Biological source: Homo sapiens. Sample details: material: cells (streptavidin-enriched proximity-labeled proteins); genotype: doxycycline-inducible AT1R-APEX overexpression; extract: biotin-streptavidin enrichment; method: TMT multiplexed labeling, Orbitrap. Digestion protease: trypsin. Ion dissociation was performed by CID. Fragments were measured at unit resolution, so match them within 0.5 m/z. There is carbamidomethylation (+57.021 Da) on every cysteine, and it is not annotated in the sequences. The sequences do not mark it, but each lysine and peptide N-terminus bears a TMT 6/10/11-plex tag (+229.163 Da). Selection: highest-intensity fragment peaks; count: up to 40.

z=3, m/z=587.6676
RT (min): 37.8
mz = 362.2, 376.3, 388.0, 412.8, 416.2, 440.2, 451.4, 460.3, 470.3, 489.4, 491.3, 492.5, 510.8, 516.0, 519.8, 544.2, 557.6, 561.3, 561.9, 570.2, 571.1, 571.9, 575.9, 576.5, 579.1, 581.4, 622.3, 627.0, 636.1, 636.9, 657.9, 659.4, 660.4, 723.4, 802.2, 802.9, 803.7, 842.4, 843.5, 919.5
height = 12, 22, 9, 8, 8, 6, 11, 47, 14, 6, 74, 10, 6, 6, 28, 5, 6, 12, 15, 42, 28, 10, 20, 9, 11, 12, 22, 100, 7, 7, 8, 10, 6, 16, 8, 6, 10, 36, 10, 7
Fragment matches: 376.3: y_1 | 491.3: y_2 | 622.3: y_3 | 723.4: y_4 | 362.2: y_4++ | 919.5: y_6 | 460.3: y_6++ | 416.2: b_2 | 842.4: b_6 | 470.3: b_7++ | 519.8: b_8++ | 570.2: b_9++ | 636.1: b_10++ | 451.4: y_6-H2O++ | 412.8: b_6-H2O++ | 510.8: b_8-H2O++ | 627.0: b_10-H2O++ | 492.5: y_2 isotope | 843.5: b_6 isotope
Call: SVPLSEPVTMDK (prob. 0.99)
Elemental formula: C72[13C]8H135N15[15N]2O24S; Precursor mass error: +0.8 ppm; Share of listed intensity explained: 70%; Bonds covered: 7 of 11; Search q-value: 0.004; Neutral mass: 1759.981 Da; Stretches of unproven order: S1-V2, P3-E6